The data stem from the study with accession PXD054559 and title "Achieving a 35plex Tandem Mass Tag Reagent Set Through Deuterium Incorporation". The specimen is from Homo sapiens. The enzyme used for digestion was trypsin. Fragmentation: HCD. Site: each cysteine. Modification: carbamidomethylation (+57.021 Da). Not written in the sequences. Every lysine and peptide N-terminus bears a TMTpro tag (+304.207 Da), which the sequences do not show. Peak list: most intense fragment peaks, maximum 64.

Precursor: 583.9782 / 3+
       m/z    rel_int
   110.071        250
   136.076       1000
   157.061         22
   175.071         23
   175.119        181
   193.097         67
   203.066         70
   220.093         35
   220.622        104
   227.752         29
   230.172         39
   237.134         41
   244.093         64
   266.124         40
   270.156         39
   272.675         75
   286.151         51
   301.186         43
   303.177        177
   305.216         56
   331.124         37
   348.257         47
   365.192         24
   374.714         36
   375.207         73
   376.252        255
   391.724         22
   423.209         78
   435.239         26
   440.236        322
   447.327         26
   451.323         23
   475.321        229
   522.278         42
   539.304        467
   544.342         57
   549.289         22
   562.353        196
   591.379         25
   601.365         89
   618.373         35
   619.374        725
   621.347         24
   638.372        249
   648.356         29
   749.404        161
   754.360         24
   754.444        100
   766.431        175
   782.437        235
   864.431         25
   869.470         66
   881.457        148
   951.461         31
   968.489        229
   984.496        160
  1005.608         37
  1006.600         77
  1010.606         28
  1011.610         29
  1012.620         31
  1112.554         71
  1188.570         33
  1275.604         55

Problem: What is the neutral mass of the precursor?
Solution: 1748.913 Da = 3 × (m/z − 1.00728).

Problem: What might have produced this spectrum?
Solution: AVSGYSDQVVHQR, probability 0.99

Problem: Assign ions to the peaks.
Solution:
immonium H: 110.071
immonium Y: 136.076
internal SD-CO: 175.071
y1: 175.119
internal SD: 203.066
y3^2: 220.622
internal VH: 237.134
internal DQ: 244.093
internal HQ: 266.124
y4^2: 270.156
y2-NH3: 286.151
y2: 303.177
cleaved tag: 305.216
internal SDQ: 331.124
a1: 348.257
internal VHQ: 365.192
y6-NH3^2: 375.207
b1: 376.252
y3-NH3: 423.209
y3: 440.236
a2: 447.327
b2: 475.321
y4-NH3: 522.278
y4: 539.304
b3-H2O: 544.342
b3: 562.353
a4: 591.379
b4-H2O: 601.365
b4: 619.374
y5-NH3: 621.347
y5: 638.372
y6-NH3: 749.404
a5: 754.444
y6: 766.431
b5: 782.437
y7-NH3: 864.431
b6: 869.470
y7: 881.457
y8-NH3: 951.461
y8: 968.489
b7: 984.496
b8: 1112.554
y10: 1188.570
y11: 1275.604

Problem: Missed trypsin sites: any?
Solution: Zero.

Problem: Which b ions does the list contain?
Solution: b1, b2, b3, b4, b5, b6, b7 and b8.